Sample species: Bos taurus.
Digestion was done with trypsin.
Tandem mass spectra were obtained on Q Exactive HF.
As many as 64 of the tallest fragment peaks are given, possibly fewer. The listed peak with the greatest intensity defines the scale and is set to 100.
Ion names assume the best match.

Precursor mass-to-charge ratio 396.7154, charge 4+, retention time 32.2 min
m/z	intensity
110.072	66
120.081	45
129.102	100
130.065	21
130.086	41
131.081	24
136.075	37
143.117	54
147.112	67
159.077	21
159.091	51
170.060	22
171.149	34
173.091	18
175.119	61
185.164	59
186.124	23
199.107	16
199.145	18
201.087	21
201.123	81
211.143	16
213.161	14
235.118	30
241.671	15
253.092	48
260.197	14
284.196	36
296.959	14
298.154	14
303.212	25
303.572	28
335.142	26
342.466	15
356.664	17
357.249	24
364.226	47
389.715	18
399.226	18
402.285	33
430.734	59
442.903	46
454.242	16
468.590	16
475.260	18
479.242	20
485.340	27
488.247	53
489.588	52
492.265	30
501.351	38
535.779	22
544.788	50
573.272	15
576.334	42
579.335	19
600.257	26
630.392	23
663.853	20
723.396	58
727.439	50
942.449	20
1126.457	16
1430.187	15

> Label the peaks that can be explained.
- 175.119: y1
- 303.212: y2
- 402.285: y3
- 501.351: y4
- 630.392: y5
- 727.439: y6
- 364.226: y6++
- 663.853: y11++
- 442.903: y11+++
- 129.102: a2
- 600.257: int(PHFM(+15.99)A)
- 110.072: Imm-H
- 120.081: Imm-F

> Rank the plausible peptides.
VGTPHFM(+15.99)APEVVKR, 0.99

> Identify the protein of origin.
Peripheral plasma membrane protein CASK (CASK, A0AAA9TVT5), residues 180 to 193.